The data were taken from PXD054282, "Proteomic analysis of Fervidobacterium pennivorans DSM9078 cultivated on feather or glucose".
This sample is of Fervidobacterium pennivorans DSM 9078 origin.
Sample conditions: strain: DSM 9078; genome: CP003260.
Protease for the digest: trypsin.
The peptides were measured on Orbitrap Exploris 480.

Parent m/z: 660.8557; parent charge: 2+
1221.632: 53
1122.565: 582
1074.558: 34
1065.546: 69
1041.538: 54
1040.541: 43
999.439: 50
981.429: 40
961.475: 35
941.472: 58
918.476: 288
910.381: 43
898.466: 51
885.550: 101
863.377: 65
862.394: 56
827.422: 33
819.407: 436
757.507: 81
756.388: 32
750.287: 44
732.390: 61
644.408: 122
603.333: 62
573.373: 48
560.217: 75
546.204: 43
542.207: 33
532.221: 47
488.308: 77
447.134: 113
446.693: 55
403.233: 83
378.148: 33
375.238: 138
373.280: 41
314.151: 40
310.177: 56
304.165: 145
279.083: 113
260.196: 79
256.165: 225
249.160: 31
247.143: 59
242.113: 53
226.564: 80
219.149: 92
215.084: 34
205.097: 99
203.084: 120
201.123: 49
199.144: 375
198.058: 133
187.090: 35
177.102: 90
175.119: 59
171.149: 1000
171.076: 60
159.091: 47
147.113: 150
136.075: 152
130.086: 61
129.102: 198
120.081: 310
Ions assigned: y1 = 147.113 | y2 = 260.196 | y3 = 373.280 | y4 = 488.308 | y5 = 603.333 | y7 = 819.407 | y8 = 918.476 | y9 = 1065.546 | y10 = 1122.565 | y11 = 1221.632 | b2 = 199.144 | b3 = 256.165 | b4 = 403.233 | y1-18 = 129.102 | y1-17 = 130.086 | a2 = 171.149 | a4 = 375.238 | internal GF-28 = 177.102 | internal GF = 205.097 | internal FV-28 = 219.149 | internal FV = 247.143 | internal VGF = 304.165 | internal SEDD = 447.134 | immonium F = 120.081
Proposed sequence: VVGFVSEDDIIK [99%]
Error: -0.3 ppm | Taxon: Fervidobacterium pennivorans
Probable co-eluting peptide: M(+15.99)MVNAFAEVYK, charge 2, m/z 659.81; its peaks: b2 = 279.083 | y2 = 310.177 | b3 = 378.148 | y6 = 756.388 | b8 = 910.381 | y8 = 941.472 | y9 = 1040.541